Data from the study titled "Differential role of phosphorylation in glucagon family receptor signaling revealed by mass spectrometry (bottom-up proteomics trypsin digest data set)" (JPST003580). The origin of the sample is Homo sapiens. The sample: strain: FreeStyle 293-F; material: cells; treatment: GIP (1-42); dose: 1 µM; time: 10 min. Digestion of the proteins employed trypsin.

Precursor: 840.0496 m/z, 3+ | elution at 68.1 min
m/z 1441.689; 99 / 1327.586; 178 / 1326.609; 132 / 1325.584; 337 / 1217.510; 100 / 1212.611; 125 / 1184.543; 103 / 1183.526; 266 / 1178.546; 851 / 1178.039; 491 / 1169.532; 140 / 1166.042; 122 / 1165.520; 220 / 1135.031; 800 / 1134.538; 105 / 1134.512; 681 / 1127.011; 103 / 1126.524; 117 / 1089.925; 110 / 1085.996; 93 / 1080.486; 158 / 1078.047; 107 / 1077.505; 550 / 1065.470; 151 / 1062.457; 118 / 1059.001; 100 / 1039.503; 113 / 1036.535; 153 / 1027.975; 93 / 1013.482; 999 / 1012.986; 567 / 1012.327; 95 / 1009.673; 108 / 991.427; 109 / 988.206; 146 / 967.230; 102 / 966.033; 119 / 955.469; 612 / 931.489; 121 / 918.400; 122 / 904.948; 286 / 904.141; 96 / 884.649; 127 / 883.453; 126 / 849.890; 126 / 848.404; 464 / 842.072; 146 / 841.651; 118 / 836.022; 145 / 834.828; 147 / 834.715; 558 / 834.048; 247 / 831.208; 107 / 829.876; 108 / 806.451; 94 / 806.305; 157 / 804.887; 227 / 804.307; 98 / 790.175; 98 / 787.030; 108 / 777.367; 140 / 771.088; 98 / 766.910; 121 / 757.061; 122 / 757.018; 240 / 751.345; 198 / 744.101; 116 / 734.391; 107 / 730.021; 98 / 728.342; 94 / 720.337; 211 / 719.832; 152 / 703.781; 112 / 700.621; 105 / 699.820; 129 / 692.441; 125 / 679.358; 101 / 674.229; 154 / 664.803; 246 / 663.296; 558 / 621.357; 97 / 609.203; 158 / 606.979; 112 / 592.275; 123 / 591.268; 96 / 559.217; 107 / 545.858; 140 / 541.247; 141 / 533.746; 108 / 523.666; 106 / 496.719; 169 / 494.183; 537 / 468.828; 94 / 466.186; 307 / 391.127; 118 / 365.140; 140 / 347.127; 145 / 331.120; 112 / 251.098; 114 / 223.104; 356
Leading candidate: YSNEDTLSVALPYFWEH[Carbamidomethyl]FDK 0.50; else YSNEDTLSVALPYFWE[Carbamidomethyl]HFDK 0.10; else YSNEDTLSVALPYFWEHFD[Carbamidomethyl]K 0.10
The doubt is over which residue is modified.
Ion assignments (first sequence): 223.10 a2 | 251.10 b2 | 331.12 internal SNE | 347.13 b3-H2O | 365.14 b3 | 466.19 a4 | 494.18 b4 | 609.20 b5 | 663.30 y9 2+ | 719.83 y10 2+ | 720.34 y10 2+ isotope | 804.89 y12 2+ | 806.31 b7-NH3 | 834.05 parent-H2O 3+ | 848.40 y13 2+ | 904.95 y14 2+ | 918.40 y6 | 955.47 y15 2+ | 991.43 b9-H2O | 1012.99 y16 2+ | 1013.48 y16 2+ isotope | 1062.46 b10-H2O | 1065.47 y7 | 1077.51 y17 2+ | 1080.49 b10 | 1134.54 y18 2+ | 1169.53 y19-NH3 2+ | 1178.04 y19 2+ | 1178.55 y19 2+ isotope | 1325.58 y9